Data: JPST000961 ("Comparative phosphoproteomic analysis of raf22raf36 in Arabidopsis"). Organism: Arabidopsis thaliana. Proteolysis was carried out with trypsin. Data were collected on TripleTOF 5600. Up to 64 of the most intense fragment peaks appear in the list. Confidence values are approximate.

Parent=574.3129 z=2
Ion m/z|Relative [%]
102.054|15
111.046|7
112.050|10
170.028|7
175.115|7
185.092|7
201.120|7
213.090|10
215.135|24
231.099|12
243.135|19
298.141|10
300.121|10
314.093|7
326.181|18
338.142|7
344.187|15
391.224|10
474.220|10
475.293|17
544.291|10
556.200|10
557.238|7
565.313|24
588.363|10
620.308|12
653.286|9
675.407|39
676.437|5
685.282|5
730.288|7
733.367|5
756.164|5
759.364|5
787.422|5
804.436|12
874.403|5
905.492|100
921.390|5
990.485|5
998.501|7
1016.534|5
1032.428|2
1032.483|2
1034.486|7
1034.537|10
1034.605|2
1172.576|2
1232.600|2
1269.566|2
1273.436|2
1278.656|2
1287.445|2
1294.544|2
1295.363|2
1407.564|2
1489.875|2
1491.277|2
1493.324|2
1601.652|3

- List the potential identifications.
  {"LETESLLQSK": "high"}

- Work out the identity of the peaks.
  {"y4": 475.293, "y5": 588.363, "y6": 675.407, "y7": 804.436, "y8": 905.492, "y9": 1034.537, "b2": 243.135, "b3": 344.187, "y7-17": 787.422, "y9-18": 1016.534, "a2": 215.135, "precursor-18^2": 565.313, "int(ET)": 231.099, "imm E": 102.054}

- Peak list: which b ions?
  b2 and b3.

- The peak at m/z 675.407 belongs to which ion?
  At m/z 675.407 the ion is y6, which denotes the last 6 residues (SLLQSK), charge 1+.

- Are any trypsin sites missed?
  None.